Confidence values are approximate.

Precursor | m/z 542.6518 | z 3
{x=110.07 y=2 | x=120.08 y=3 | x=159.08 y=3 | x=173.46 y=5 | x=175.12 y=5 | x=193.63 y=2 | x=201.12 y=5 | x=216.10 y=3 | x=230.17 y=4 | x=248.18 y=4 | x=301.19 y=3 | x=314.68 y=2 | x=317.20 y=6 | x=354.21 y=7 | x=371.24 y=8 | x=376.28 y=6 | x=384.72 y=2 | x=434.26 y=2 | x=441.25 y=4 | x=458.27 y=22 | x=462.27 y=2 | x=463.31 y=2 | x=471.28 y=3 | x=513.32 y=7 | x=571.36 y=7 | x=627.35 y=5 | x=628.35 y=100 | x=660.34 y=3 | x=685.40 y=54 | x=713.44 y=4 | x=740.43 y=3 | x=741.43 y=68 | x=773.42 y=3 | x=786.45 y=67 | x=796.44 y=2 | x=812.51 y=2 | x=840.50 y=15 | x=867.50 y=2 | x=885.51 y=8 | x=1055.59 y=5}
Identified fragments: {"159.08": "internal TG", "175.12": "y1", "201.12": "internal VT", "216.10": "internal TGG", "230.17": "tag ion", "317.20": "b1", "354.21": "y3-NH3", "371.24": "y3", "384.72": "y8-H2O²⁺", "434.26": "y9-H2O²⁺", "441.25": "y4-NH3", "458.27": "y4", "513.32": "b3", "571.36": "y5", "628.35": "b4", "685.40": "y7", "713.44": "a5", "741.43": "b5", "786.45": "y8", "812.51": "a6", "840.50": "b6", "867.50": "y9-H2O", "885.51": "y9", "1055.59": "b9"}
Sequence: (tmt)-SPVDIVTGGISPVR
Est. probability: 99%
Alternative assignments: nothing close
Elemental formula: C69[13C]4H125N18[15N]O22; Calculated mass: 1624.9351 Da; Mass error: -0.9 ppm; Explained intensity: 89%; Bonds covered: 10 of 13; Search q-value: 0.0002; Source protein: Lipopolysaccharide-responsive and beige-like anchor protein (LRBA, P50851); Position in protein: 1488-1501; Precursor neutral mass: 1624.934 Da; Residues the ladder does not order: P2-V3, P12-V13

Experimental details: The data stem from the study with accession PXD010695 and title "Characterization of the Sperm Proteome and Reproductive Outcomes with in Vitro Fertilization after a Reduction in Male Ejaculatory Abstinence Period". The sample was sourced from Homo sapiens. Experimental condition: material: sperm from semen; clinical group: normal. Digestion: trypsin. Peptides were fragmented with HCD and the spectra were recorded on Orbitrap Fusion.